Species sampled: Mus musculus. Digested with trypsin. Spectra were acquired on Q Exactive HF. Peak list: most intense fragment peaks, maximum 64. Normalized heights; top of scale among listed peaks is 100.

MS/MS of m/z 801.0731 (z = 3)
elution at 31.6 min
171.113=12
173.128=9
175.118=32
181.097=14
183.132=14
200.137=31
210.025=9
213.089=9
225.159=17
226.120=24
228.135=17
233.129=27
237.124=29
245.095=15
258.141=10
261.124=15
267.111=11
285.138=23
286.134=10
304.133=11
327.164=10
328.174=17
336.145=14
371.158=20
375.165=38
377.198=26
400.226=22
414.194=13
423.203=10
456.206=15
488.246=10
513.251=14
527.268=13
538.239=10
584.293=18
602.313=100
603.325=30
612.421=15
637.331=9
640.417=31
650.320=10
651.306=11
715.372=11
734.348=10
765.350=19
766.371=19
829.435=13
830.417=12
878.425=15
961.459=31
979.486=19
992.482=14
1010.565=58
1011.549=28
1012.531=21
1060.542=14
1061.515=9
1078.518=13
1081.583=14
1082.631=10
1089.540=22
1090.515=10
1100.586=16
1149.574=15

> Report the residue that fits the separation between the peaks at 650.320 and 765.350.
The residue matching the gap of 115.030 is aspartate (D), residue mass 115.027.

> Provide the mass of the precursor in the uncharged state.
In daltons, 2400.197, from (m/z − 1.00728) × 3.

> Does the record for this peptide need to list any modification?
Negative.

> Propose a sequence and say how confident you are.
NLDAVHDITVAYPYNIPQTEK (0.99)

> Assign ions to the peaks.
a2 200.137
b2 228.135
y2-H2O 258.141
int PQT 327.164
int PYN 375.165
y3 377.198
b4 414.194
int PQTE 456.206
y8-NH3++ 488.246
y5-H2O 584.293
y5 602.313
b6 650.320
b7 765.350
y7 829.435
b8 878.425
b9-H2O 961.459
b9 979.486
y8 992.482
b10-H2O 1060.542
b10-NH3 1061.515
y19-H2O++ 1078.518
y9 1089.540
b11 1149.574

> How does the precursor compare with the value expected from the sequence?
Against the calculated m/z of 801.0727, the error is +0.6 ppm.

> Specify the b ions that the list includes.
b2, b4, b6, b7, b8, b9 and b11.

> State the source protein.
Lysocardiolipin acyltransferase 1 (Lclat1, Q3UN02), residues 212 to 232.